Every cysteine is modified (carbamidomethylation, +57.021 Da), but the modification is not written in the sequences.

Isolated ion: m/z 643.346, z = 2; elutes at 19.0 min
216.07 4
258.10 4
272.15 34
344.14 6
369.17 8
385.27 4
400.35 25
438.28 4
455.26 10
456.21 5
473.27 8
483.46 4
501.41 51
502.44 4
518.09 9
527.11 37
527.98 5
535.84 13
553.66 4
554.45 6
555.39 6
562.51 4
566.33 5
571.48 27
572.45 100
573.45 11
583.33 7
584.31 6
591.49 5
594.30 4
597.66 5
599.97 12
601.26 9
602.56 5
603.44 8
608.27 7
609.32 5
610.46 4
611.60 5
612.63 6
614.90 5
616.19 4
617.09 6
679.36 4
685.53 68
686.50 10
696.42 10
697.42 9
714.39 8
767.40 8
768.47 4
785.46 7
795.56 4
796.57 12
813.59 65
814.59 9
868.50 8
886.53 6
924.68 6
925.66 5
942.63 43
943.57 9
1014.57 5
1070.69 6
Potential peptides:
- SGAQEQLATKPR 99%
Chemical formula: C53H92N18O19
Theoretical neutral mass: 1284.6786 Da
Share of listed intensity explained: 81%
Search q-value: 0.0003
Order not fixed by the main ion series: P11-R12
Annotation: 572.45 [y5], 685.53 [y6], 813.59 [y7], 501.41 [y4], 942.63 [y8], 527.11 [y9-H2O++], 272.15 [y2], 571.48 [y10++], 400.35 [y3], 535.84 [y9++], 599.97 [y11++], 796.57 [y7-NH3], 573.45 [y5 isotope], 696.42 [b7-H2O], 455.26 [b5-H2O], 686.50 [y6 isotope], 601.26 [b6], 814.59 [y7 isotope], 943.57 [y8 isotope], 868.50 [b9-H2O], 473.27 [b5], 714.39 [b7], 767.40 [b8-H2O], 785.46 [b8], 583.33 [b6-H2O], 886.53 [b9], 924.68 [y8-H2O], 344.14 [b4], 1070.69 [y9], 554.45 [y5-H2O], 1014.57 [b10], 795.56 [y7-H2O], 483.46 [y4-H2O], 216.07 [b3], 502.44 [y4 isotope]

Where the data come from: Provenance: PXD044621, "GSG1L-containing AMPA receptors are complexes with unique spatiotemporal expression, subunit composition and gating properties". Organism(s): Rattus norvegicus. Sample details: material: brain membranes; extract: affinity purified protein complexes, in-gel tryptic digest. enzyme=trypsin. Instrument used: LTQ Orbitrap Elite. Fragment tolerance: 0.5 m/z.